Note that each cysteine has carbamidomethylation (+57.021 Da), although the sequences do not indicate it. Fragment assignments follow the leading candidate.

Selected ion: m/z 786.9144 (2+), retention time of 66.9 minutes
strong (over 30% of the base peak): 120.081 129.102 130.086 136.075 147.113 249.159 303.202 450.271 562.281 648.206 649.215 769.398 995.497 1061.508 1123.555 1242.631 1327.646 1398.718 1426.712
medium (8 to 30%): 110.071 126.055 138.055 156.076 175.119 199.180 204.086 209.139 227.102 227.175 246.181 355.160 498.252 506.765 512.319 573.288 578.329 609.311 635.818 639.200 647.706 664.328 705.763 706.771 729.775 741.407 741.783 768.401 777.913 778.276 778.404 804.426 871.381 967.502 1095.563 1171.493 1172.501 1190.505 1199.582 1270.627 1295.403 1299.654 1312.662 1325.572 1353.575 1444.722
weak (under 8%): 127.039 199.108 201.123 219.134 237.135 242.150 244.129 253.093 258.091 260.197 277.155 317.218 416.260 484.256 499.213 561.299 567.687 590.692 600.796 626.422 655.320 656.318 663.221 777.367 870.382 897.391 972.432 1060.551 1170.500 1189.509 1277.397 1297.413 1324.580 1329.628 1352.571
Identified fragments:
- y1 +K, 147.113
- y2 +V, 246.181
- y3 +G, 303.202
- y4 +F, 450.271
- y5 +Q, 578.329
- y7 +PE, 804.426
- y9 +PC, 1061.508
- y10^2 +R, 609.311
- b2 +LL, 227.175
- b4 +ER, 512.319
- b6 +PC, 769.398
- b8 +PE, 995.497
- b8^2, 498.252
- b9 +Q, 1123.555
- b9^2, 562.281
- b10 +F, 1270.627
- b10^2, 635.818
- b11 +G, 1327.646
- b11^2, 664.328
- b12 +V, 1426.712
- y1-H2O, 129.102
- y1-NH3, 130.086
- y5-NH3, 561.299
- y10-NH3^2, 600.796
- y11-NH3, 1329.628
- b11-H2O^2, 655.320
- a2, 199.180
- a6, 741.407
- a8, 967.502
- a9, 1095.563
- a10, 1242.631
- a11, 1299.654
- a12, 1398.718
- precursor-H2O^2, 777.913
- precursor-NH3^2, 778.404
- internal PE-CO, 199.108
- internal PE, 227.102
- internal PC, 258.091
- internal PEQ, 355.160
- imm(F), 120.081
Proposed peptides:
- LLERPCPEQFGVK [0.99]
Molecular formula: C70H113N19O20S
Calculated mass: 1571.8130 Da
Share of listed intensity explained: 60%
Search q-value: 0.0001
From protein: Ankyrin repeat domain 33B (ANKRD33B, E1BQ20)
Protein positions: 246-258

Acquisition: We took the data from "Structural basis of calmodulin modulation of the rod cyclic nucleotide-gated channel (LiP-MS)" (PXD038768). The sample was taken from Bos taurus. Limited proteolysis coupled to mass spectrometry (LiP-MS) was used to map structural changes in the rod cyclic nucleotide-gated channel when it binds calmodulin, directly in native bovine rod outer segment membranes. Membrane suspensions were incubated with increasing amounts of calmodulin (0-3 ug) and briefly digested with proteinase K (LiP), or mock-treated with water as trypsin-only controls, in quadruplicates. Sample conditions: material: rod outer segment membranes. The protease here was trypsin. Instrument: Orbitrap Exploris 480 (fragmentation by HCD).